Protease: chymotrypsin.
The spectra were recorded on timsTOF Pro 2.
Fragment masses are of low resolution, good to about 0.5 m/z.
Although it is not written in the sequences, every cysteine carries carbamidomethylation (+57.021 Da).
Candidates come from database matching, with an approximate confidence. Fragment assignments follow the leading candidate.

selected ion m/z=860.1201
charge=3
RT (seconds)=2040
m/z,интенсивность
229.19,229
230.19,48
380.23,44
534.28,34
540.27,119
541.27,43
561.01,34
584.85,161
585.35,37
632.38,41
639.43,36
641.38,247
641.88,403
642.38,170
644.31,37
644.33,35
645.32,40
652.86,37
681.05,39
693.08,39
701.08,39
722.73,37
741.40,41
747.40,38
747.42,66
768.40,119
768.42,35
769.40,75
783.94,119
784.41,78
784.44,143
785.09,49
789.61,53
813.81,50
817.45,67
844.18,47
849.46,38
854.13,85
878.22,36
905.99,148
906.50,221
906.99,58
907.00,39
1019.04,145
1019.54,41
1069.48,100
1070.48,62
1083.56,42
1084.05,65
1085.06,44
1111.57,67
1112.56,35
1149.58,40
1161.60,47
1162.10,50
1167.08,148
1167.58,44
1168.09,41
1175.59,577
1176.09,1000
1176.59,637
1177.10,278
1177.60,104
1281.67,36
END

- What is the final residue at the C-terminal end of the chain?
  Residue: leucine or isoleucine (L/I).

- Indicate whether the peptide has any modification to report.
  The answer is no.

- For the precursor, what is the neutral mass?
  It is 2577.338 Da, since (m/z − 1.00728) × 3 gives that value.

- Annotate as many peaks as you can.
  229.19 -> y2; 768.40 -> y7; 380.23 -> b3; 644.31 -> b5; 741.40 -> b6; 584.85 -> b10++; 1281.67 -> b11; 641.38 -> b11++; 783.94 -> b14++; 905.99 -> b16++; 1111.57 -> b20++; 1176.09 -> b21++; 1019.04 -> y19++ or b18++; 1167.08 -> b21-NH3++ or b21-H2O++; 854.13 -> parent-H2O+++

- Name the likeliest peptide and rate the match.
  {"EIHYTPSVKIIPSTPFPQEGQPL": "99%"}

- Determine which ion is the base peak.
  That peak, m/z 1176.09, is b21++: the first 21 residues (EIHYTPSVKIIPSTPFPQEGQ), charge 2+.

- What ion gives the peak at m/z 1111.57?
  The peak at m/z 1111.57 belongs to b20++, i.e. the first 20 residues (EIHYTPSVKIIPSTPFPQEG), charge 2+.